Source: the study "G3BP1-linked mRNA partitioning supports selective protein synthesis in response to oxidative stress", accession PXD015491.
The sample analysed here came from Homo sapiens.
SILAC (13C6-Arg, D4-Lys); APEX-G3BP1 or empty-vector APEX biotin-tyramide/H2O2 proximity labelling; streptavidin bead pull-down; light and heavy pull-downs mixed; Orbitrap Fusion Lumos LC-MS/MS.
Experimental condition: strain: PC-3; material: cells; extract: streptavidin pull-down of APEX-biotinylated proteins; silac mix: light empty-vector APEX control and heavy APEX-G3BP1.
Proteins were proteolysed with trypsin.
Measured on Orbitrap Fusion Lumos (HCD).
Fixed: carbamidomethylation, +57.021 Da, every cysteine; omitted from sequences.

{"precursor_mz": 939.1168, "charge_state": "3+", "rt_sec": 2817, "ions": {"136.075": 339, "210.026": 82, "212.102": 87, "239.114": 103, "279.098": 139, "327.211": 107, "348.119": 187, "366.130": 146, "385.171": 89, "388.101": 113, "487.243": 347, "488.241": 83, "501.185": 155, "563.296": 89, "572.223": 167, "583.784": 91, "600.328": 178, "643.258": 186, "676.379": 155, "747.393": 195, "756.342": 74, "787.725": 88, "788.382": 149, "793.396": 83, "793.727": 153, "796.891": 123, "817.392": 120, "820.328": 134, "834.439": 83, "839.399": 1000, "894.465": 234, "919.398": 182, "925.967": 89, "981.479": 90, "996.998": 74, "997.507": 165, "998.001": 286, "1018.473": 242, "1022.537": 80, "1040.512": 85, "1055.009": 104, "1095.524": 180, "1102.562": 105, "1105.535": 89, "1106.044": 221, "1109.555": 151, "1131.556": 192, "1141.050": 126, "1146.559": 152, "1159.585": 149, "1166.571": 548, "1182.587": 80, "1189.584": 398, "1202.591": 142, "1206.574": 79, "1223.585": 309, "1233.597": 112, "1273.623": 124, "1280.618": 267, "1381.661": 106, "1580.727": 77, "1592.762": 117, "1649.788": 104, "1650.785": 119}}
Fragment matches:
y3 327.211
y4 487.243
y5 600.328
y6 747.393
y7 894.465
y8 1022.537
y9 1109.555
y11 1280.618
y12 1381.661
y14 1592.762
y14^2 796.891
b2 239.114
b6 563.296
b7 676.379
b10 981.479
b11 1095.524
b12 1166.571
b12^2 583.784
b13 1223.585
b17 1649.788
y14-17^2 788.382
y19-17^2 1018.473
b12-64 1102.562
b13-64 1159.585
b13-17 1206.574
int(GPG) 212.102
b17 M+1 1650.785
Sequence: HTGPGILSM(ox)ANAGPNTNGSQFFICTAK(+8)
Confidence: firm
Modified residues: oxidation on M9 and a heavy SILAC label on K27 | Formula: C114[13C]6H187N33[15N]2O39S2 | Calculated monoisotopic mass: 2814.3309 Da | Share of listed intensity explained: 42% | Backbone bonds with an ion: 17 of 26 | Source protein: Peptidyl-prolyl cis-trans isomerase A (PPIA, P62937) | Species: Homo sapiens | Measured neutral mass: 2814.329 Da | Order taken from the database: H1-T2, G3-I6, S8-A10, P14-N15, T25-K27